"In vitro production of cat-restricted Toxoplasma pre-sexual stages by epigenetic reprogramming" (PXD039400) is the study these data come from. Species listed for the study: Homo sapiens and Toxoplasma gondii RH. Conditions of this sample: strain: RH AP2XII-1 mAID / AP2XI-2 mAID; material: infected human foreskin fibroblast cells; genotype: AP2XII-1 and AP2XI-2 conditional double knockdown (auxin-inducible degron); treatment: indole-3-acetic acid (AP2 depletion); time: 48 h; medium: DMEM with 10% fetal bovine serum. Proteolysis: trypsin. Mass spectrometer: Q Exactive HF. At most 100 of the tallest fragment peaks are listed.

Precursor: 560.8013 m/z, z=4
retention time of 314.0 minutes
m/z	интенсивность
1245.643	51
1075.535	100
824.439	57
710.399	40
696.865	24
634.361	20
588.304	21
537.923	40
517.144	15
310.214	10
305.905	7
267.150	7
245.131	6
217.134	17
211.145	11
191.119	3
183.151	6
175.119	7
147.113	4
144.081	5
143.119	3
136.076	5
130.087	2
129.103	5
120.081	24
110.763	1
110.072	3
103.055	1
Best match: FFPFPLVFAVGGHNGVEHLR [0.90]
Mods: none
Explained intensity: 73%
Backbone bonds with an ion: 6 of 19
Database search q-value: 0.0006
From protein: Kelch motif domain-containing protein (BN1205_072700, B9QAT4)
Location: 531-550
Organism: Toxoplasma gondii
Observed mass: 2239.176 Da
Fragment annotation: {"110.072": "H immonium", "120.081": "F immonium", "175.119": "y1", "183.151": "int. PL-28", "211.145": "int. PL", "217.134": "int. FP-28", "245.131": "int. FP", "267.150": "a2", "310.214": "int. PLV", "696.865": "y13(2+)", "710.399": "y6", "824.439": "y7", "1075.535": "y10", "1245.643": "y12"}